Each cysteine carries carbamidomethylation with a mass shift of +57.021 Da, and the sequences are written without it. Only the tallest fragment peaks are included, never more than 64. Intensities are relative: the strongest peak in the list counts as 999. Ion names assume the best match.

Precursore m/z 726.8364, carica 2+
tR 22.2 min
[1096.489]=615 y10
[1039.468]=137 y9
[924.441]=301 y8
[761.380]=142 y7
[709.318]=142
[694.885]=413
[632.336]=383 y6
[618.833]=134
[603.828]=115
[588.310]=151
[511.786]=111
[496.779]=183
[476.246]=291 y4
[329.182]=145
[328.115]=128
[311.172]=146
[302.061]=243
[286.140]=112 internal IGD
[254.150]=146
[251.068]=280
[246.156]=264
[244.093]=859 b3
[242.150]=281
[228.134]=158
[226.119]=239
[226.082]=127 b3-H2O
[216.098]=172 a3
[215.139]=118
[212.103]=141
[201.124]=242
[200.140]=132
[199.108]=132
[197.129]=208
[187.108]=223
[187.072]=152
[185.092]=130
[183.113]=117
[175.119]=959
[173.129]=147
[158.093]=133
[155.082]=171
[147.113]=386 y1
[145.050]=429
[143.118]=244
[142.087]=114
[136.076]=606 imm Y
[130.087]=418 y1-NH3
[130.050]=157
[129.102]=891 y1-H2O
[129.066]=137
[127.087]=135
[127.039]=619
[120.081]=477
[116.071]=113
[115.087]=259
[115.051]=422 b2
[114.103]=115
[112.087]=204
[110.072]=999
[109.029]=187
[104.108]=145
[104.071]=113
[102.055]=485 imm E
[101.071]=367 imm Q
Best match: GGEIGDYEGVNQSK (99%)
Modified residues: none
Calculated monoisotopic mass: 1451.6529 Da
Error: +3.7 ppm
Share of listed intensity explained: 38%
Bond coverage: 9 of 13
Protein: Alcohol dehydrogenase 4 (ADH4, P10127)
Protein positions: 115-128
Taxon: Saccharomyces cerevisiae
Order taken from the database: G9-V10, N11-S13

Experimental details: The sample: material: painting ground layer (canvas). Digestion protease: trypsin. Setup: Q Exactive HF, HCD.